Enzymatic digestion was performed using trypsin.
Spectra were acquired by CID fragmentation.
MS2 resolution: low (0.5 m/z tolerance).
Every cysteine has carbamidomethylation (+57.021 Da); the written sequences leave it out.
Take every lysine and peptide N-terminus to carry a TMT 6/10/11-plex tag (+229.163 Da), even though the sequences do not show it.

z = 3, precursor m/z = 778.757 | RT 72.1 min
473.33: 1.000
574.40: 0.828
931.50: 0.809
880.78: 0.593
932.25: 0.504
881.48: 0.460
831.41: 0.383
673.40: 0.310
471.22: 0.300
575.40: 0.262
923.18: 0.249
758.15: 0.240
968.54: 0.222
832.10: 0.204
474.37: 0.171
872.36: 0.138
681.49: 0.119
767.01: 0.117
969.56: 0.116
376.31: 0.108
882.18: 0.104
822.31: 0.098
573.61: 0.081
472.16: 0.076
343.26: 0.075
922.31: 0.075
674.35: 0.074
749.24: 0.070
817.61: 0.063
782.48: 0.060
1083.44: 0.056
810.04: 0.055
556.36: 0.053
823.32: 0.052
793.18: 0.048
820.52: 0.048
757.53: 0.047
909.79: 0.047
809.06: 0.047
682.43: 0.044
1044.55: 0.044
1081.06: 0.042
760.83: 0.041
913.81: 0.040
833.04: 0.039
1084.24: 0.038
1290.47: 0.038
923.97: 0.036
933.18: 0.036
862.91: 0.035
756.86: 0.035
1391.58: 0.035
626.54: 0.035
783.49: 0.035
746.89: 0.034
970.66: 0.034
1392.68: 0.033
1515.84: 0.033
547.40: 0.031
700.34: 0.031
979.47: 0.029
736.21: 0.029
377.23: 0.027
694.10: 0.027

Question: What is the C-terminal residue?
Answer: Lysine (K).

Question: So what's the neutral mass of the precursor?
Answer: 2333.249 Da = 3 × (m/z − 1.00728).

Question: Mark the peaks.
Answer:
| m/z | ion |
|---|---|
| 376.31 | y1 |
| 473.33 | y2 |
| 574.40 | y3 |
| 673.40 | y4 |
| 820.52 | y5 |
| 626.54 | y9++ |
| 932.25 | y15++ |
| 343.26 | b1 |
| 471.22 | b2 |
| 681.49 | b4 |
| 782.48 | b5 |
| 968.54 | b7 |
| 700.34 | b11++ |
| 758.15 | b12++ |
| 831.41 | b13++ |
| 880.78 | b14++ |
| 931.50 | b15++ |
| 556.36 | y3-H2O |
| 822.31 | b13-H2O++ |
| 872.36 | b14-H2O++ or b14-NH3++ |
| 377.23 | y1 13C |
| 472.16 | b2 13C |
| 474.37 | y2 13C |
| 575.40 | y3 13C |
| 674.35 | y4 13C |
| 682.43 | b4 13C |
| 783.49 | b5 13C |
| 969.56 | b7 13C |

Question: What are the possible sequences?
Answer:
1. LQPLTSVDSDNDFVTPK: 99%